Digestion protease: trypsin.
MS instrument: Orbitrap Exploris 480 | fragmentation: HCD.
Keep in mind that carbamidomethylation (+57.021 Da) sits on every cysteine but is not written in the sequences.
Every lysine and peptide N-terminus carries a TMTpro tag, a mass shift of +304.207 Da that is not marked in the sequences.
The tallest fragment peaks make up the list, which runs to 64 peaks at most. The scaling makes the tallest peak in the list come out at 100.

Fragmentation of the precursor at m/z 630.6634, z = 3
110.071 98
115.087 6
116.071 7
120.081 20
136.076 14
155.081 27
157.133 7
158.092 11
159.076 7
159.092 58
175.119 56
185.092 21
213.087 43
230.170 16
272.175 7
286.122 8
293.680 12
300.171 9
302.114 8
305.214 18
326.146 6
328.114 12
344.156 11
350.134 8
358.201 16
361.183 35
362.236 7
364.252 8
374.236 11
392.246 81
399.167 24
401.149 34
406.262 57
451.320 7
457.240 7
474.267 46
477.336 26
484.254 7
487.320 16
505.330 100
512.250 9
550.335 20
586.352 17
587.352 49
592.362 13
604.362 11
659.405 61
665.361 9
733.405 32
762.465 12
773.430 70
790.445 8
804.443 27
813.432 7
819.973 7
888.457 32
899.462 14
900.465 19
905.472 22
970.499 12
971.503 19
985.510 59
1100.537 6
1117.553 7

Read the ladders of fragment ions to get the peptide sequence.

For the precursor at m/z 630.6634 in charge state 3+, the neutral mass is 1888.968 Da.

y series (read from the C-terminus; start 19.018, water plus a proton):
y1 175.119: +156.101 = R
y(n) 361.183: +186.064 = a gap consistent with W, or A + D, or E + G
y(n) 474.267: +113.084 = L/I
y(n) 587.352: +113.085 = L/I
y(n) 773.430: +186.078 = W
y(n) 888.457: +115.027 = D
y(n) 985.510: +97.053 = P
y(n) 1100.537: +115.027 = D
Remaining mass between the last y ion and MH+: 789.44 = a gap of unknown composition

From a start of one proton (1.007), the b ions read from the N-terminal end:
b1 392.246: +391.239 = S with the terminal +304.21
b2 505.330: +113.084 = L/I
b4 659.405: +154.075 = a gap consistent with G + P
b5 790.445: +131.040 = M
b6 905.472: +115.027 = D
b8 1117.553: +212.081 = a gap consistent with D + P

Putting the steps together: SL{154.075}MDPDWLL{186.064}R. This is not a full sequence. Any L could be I.

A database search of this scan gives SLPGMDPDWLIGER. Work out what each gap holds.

Gap 154.075 -> PG (154.074)
Gap 186.064 -> GE (186.064)
Its calculated mass is 1888.968 Da, and the precursor gives 1888.968.

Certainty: confident
Peaks accounted for:
| m/z | ion |
|---|---|
| 505.330 | b2 |
| 392.246 | b1 |
| 773.430 | y6 |
| 659.405 | b4 |
| 985.510 | y8 |
| 159.092 | imm W |
| 175.119 | y1 |
| 587.352 | y5 |
| 474.267 | y4 |
| 213.087 | int DP |
| 361.183 | y3 |
| 401.149 | int PGMD |
| 888.457 | y7 |
| 155.081 | int PG |
| 477.336 | a2 |
| 399.167 | int PDW |
| 905.472 | b6 |
| 185.092 | int DP-CO |
| 305.214 | tag ion |
| 487.320 | b2-H2O |
| 328.114 | int DPD |
| 158.092 | y1-NH3 |
| 344.156 | y3-NH3 |
| 300.171 | int WL |
| 512.250 | int PDWL |
| 286.122 | int PGM |
| 790.445 | b5 |
| 364.252 | a1 |
| 302.114 | int DW |
| 1117.553 | b8 |
| 457.240 | y4-NH3 |
| 484.254 | y8-H2O^2 |
| 272.175 | int WL-CO |
| 1100.537 | y9 |